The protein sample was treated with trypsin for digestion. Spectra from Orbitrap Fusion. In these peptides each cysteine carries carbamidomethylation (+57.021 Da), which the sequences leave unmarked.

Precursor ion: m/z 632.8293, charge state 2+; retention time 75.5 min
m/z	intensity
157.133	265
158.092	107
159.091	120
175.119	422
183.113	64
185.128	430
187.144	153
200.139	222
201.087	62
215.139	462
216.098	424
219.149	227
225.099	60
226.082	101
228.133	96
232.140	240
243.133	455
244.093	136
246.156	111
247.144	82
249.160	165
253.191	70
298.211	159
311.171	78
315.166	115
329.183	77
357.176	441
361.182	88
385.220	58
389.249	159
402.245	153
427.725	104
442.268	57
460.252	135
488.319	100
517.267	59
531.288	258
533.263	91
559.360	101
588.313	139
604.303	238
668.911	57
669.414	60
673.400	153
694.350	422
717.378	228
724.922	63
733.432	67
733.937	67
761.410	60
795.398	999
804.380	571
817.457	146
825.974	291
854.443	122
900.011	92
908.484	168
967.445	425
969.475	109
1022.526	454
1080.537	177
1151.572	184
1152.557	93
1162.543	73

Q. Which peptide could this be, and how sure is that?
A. {"LALYSEADQVR": "99%"}

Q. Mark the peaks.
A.
157.13 → a_2
158.09 → y_1-NH3
175.12 → y_1
185.13 → b_2
298.21 → b_3
385.22 → y_3-NH3
402.25 → y_3
517.27 → y_4
588.31 → y_5
804.38 → y_7
967.45 → y_8
1080.54 → y_9
1151.57 → y_10
Apparently also in the isolation window: IENITYAVEGR, charge 2, m/z 632.83; its peaks: y_2 232.14, b_2 243.13, b_3 357.18, y_3 361.18, y_4 460.25, y_5 531.29, y_6 694.35, y_7 795.40, y_8 908.48, y_9 1022.53